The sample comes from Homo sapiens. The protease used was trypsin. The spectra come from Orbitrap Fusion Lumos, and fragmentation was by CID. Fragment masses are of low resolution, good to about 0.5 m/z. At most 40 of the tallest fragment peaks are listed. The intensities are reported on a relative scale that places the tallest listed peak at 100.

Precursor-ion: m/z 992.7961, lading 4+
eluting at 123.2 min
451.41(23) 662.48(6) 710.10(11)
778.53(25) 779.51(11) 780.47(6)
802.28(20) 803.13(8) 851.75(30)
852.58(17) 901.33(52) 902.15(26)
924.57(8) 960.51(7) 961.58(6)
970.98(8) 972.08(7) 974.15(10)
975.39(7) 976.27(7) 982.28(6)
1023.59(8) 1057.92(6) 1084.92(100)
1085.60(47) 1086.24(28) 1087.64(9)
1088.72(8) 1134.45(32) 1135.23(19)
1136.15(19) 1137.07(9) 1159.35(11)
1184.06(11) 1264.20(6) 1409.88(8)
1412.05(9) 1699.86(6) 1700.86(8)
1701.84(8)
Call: [TMTpro]-M[Oxidation]NIVPIVNTNDAVVPPAEPNSDLQGVNVISVK[TMTpro]
Probability: 60%
Lower-ranked matches: nothing close
Fragment assignments:
451.41(23)[y1] 662.48(6)[b3-NH3] 710.10(11)[?]
778.53(25)[b4] 779.51(11)[b4 13C] 780.47(6)[?]
802.28(20)[b12++] 803.13(8)[?] 851.75(30)[b13++]
852.58(17)[?] 901.33(52)[b14++] 902.15(26)[?]
924.57(8)[?] 960.51(7)[?] 961.58(6)[?]
970.98(8)[?] 972.08(7)[?] 974.15(10)[?]
975.39(7)[?] 976.27(7)[?] 982.28(6)[?]
1023.59(8)[?] 1057.92(6)[?] 1084.92(100)[y18++]
1085.60(47)[?] 1086.24(28)[?] 1087.64(9)[b7]
1088.72(8)[?] 1134.45(32)[y19++] 1135.23(19)[?]
1136.15(19)[?] 1137.07(9)[?] 1159.35(11)[?]
1184.06(11)[y20++] 1264.20(6)[?] 1409.88(8)[?]
1412.05(9)[?] 1699.86(6)[?] 1700.86(8)[b30-H2O++]
1701.84(8)[?]